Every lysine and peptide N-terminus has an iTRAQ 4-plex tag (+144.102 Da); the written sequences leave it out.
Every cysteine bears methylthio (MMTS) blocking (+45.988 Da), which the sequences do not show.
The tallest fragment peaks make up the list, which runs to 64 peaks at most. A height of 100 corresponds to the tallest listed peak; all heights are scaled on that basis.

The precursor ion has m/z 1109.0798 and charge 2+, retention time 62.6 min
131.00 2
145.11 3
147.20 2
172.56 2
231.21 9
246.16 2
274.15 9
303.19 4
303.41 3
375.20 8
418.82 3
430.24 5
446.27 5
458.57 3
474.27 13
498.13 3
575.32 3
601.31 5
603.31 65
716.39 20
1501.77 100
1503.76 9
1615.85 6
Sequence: ETVEIPATENSTVVWELR
How sure: very likely
Modifications: only the fixed ones | Formula: C95[13C]3H157N24[15N]O33 | Calculated monoisotopic mass: 2216.1447 Da | Precursor error: +0.2 ppm | Bonds covered: 5 of 17 | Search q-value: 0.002 | Neutral mass: 2216.145 Da | Stretches of unproven order: P6-R18
Peak identities: 145.11 [tag ion] | 246.16 [a1] | 274.15 [b1] | 375.20 [b2] | 446.27 [a3] | 474.27 [b3] | 575.32 [a4] | 603.31 [b4] | 716.39 [b5] | 1501.77 [y13]

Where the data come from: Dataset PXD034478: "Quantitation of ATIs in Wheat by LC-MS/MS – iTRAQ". Species in the dataset: Triticum aestivum and Triticum turgidum subsp. durum. Recorded for this sample: material: wholemeal flour (grain); extract: total extractable protein (50% 1-propanol, Tris-HCl, DTT), tryptic peptides; itraq mix: control cultivar (114, 116) and ATI-silenced line (115, 117). Proteins were cut into peptides with trypsin. The instrument was Q Exactive HF.